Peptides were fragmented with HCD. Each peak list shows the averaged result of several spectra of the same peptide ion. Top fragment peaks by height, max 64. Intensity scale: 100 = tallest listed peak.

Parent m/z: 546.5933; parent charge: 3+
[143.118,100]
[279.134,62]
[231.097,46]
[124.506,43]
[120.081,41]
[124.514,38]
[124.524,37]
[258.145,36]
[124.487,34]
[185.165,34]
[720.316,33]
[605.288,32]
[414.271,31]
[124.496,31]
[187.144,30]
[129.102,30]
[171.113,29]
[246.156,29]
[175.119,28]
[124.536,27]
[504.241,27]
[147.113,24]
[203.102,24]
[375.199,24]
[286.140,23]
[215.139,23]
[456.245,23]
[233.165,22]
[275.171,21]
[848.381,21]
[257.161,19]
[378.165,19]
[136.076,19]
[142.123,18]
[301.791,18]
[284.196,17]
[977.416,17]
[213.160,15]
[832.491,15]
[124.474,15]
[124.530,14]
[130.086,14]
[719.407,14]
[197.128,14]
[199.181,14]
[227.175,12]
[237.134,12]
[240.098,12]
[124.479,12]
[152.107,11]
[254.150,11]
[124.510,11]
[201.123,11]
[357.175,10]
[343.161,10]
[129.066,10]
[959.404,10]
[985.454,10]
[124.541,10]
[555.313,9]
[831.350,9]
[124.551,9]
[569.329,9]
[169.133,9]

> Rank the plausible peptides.
GITEFIEQDTEEAR (prob. 0.99)

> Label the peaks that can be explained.
120.081 Imm-F | 143.118 a2 | 171.113 b2 | 175.119 y1 | 246.156 y2 | 254.150 b3-H2O | 375.199 y3 | 378.165 TEF internal | 504.241 y4 | 605.288 y5 | 720.316 y6 | 831.350 y7-NH3 | 848.381 y7 | 959.404 y8-H2O | 977.416 y8

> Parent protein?
Methionine synthase (metH, P13009), residues 670 to 683.

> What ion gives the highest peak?
The ion observed at m/z 143.118 is a2. It represents the first 2 residues (GI), charge 1+, minus CO.